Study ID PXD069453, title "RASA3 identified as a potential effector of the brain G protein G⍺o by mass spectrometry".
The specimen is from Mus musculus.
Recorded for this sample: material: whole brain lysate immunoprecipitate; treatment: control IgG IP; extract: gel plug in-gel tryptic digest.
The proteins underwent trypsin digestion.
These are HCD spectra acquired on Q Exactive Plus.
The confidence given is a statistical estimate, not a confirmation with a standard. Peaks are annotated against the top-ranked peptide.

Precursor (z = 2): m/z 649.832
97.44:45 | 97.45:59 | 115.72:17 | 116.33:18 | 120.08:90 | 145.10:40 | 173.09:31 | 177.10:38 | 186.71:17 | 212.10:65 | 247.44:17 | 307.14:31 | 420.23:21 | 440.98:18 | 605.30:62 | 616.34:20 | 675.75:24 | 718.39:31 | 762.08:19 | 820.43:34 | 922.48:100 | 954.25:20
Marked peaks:
307.14 → y2 +C[Carbamidomethyl]K
420.23 → y3 +L
605.30 → y5 +NA
718.39 → y6 +L
922.48 → y8 +GF
173.09 → b2 +AT
212.10 → b3-H2O
145.10 → a2
120.08 → Imm-F
ID: ATGFGFLNALC[Carbamidomethyl]K 0.99
Molecular formula: C59H91N15O16S; Bond coverage: 6 of 11; From protein: Synaptic vesicle glycoprotein 2C (Sv2c, Q69ZS6); Residues: 668-679; Residues whose order the peaks leave open: A1-T2, G3-F4, G5-F6, N8-A9, C11-K12